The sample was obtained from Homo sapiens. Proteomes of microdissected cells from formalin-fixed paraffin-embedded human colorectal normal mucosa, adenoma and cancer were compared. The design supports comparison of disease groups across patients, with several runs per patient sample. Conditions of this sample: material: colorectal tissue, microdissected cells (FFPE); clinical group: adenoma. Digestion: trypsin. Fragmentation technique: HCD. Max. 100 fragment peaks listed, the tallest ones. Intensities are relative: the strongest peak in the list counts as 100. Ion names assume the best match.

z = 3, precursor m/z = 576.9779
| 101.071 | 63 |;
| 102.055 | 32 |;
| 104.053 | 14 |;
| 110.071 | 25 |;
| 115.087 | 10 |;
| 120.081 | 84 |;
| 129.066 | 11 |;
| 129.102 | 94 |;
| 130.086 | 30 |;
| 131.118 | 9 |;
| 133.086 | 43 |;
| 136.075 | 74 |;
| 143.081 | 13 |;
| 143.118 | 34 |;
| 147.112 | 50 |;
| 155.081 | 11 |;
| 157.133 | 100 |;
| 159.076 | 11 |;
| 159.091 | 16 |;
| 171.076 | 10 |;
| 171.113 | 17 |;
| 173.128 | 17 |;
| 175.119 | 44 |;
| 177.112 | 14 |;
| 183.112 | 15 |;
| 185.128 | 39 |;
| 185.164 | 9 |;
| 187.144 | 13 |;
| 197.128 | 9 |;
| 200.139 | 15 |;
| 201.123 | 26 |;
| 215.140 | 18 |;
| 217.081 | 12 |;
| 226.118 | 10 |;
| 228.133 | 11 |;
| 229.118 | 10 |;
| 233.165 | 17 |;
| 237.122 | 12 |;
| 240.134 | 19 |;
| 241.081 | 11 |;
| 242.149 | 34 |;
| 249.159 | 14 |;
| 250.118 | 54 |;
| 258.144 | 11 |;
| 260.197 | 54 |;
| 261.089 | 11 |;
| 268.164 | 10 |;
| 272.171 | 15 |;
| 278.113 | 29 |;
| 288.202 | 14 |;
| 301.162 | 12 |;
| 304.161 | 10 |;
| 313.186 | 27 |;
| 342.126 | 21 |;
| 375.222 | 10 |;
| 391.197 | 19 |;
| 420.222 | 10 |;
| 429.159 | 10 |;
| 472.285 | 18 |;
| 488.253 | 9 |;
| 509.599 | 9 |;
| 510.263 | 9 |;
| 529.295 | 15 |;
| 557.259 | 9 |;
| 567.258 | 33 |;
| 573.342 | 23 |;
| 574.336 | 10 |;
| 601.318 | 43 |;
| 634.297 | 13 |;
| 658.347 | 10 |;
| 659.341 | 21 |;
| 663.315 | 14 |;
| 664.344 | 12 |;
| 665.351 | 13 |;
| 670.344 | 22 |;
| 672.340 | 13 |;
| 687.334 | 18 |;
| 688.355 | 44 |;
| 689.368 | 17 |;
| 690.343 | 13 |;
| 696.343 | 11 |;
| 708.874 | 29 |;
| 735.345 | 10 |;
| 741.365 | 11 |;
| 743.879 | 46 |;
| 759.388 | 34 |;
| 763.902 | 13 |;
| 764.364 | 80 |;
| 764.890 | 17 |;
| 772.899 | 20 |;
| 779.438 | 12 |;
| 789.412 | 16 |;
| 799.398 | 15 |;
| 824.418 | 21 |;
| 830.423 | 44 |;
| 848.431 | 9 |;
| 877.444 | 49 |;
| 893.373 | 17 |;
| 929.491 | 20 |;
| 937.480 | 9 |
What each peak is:
  101.071 immonium Q
  102.055 immonium E
  104.053 immonium M
  129.102 y1-H2O
  130.086 y1-NH3
  147.112 y1
  157.133 a2
  185.128 b2
  242.149 int(VAA)
  260.197 y2
  301.162 y5++
  313.186 b3
  342.126 int(PED)
  375.222 y3
  429.159 int(SPED)
  488.253 int(VMEK)
  529.295 y10++
  601.318 y5
  659.341 y12++
  670.344 y6-H2O
  672.340 b6
  688.355 y6
  708.874 y13++
  759.388 y7
  763.902 y14-H2O++
  772.899 y14++
  830.423 y8
  929.491 y9
Top hit: ALQVMEKVAASPEDIK
ID confidence: confident
Also possible: -
Theoretical neutral mass: 1727.9128 Da
Share of listed intensity explained: 40%
Order taken from the database: A1-L2, M5-E6, P12-E13